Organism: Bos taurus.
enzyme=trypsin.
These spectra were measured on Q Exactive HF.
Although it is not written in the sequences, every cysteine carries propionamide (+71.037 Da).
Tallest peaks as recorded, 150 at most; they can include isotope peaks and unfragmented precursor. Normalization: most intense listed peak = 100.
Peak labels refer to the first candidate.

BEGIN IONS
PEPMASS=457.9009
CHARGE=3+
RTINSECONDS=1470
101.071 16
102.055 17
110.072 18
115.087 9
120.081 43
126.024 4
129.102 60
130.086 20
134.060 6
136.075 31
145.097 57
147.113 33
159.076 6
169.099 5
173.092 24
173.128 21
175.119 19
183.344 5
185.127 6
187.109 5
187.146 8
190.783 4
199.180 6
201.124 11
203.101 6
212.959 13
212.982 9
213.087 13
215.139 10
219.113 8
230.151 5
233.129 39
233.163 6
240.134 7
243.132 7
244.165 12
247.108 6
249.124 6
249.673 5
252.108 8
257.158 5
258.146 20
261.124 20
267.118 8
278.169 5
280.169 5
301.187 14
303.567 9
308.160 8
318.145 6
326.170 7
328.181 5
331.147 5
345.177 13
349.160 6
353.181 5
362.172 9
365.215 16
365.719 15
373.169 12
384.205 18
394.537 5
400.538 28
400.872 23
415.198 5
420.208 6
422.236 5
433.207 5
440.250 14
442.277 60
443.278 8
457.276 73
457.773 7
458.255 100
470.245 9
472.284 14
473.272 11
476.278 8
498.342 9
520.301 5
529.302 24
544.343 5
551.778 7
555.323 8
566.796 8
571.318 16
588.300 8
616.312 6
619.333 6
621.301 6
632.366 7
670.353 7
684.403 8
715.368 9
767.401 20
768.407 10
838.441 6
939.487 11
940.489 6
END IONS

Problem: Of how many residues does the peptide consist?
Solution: A total of 13 residues.

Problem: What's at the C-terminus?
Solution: Lysine, i.e. K.

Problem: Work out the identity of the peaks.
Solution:
147.113: y1+ +K
555.323: y5+
278.169: y5++
670.353: y6+ +D
767.401: y7+ +P
384.205: y7++
838.441: y8+ +A
939.487: y9+ +T
470.245: y9++
551.778: y10++ +Y
400.538: y11+++ +P
173.092: b2+ +TA
433.207: b4+ +PY
129.102: y1-H2O+
130.086: y1-NH3+
201.124: y4-NH3++
415.198: b4-H2O+
145.097: a2+
362.172: int PYT
621.301: int PDHASL
110.072: immonium H
136.075: immonium Y
400.872: y11+++ 13C
768.407: y7+ 13C
940.489: y9+ 13C

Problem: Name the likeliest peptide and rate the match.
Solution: TAPYTAPDHASLK, probability 99%